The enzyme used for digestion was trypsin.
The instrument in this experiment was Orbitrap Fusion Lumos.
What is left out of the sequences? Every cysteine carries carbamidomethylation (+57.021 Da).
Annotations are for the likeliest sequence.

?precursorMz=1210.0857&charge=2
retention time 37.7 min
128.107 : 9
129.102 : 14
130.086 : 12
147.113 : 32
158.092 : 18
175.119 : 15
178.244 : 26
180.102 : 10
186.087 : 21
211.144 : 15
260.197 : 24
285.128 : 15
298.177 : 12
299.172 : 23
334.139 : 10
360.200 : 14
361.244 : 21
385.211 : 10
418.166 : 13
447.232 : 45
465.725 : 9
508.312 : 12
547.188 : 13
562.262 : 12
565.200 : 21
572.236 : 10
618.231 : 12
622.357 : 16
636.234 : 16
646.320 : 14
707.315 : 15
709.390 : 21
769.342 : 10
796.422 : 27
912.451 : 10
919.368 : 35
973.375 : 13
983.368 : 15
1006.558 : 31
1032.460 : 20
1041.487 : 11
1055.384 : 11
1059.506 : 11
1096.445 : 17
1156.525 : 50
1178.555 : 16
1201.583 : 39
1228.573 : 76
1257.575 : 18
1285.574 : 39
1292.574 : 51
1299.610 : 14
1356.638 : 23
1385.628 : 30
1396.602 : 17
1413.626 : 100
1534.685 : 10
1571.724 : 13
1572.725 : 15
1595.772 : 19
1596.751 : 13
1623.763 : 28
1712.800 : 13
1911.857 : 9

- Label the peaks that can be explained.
    147.113 y1+
  260.197 y2+
  361.244 y3+
  508.312 y4+
  622.357 y5+
  709.390 y6+
  796.422 y7+
  1006.558 y9+
  186.087 b2+
  299.172 b3+
  912.451 b8+
  1041.487 b9+
  1156.525 b10+
  1285.574 b11+
  1413.626 b12+
  707.315 b12++
  1623.763 b14+
  1911.857 b17+
  129.102 y1-H2O+
  130.086 y1-NH3+
  1396.602 b12-NH3+
  158.092 a2+
  1257.575 a11+
  1385.628 a12+
  1595.772 a14+
  1201.583 precursor-NH3++
  211.144 internal-PL
  298.177 internal-PLS
  385.211 internal-PLSS
  646.320 internal-PLSSNF

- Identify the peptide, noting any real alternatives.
  NAIEEQAREDEQPLSSNFTLK, 99%

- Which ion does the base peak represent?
  Peak m/z 1413.626 -> b12+: the first 12 residues (NAIEEQAREDEQ), charge 1+.

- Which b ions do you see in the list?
  b2, b3, b8, b9, b10, b11, b12, b14 and b17.

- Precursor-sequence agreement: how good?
  The mass error is -3.9 ppm, as the calculated m/z is 1210.0904.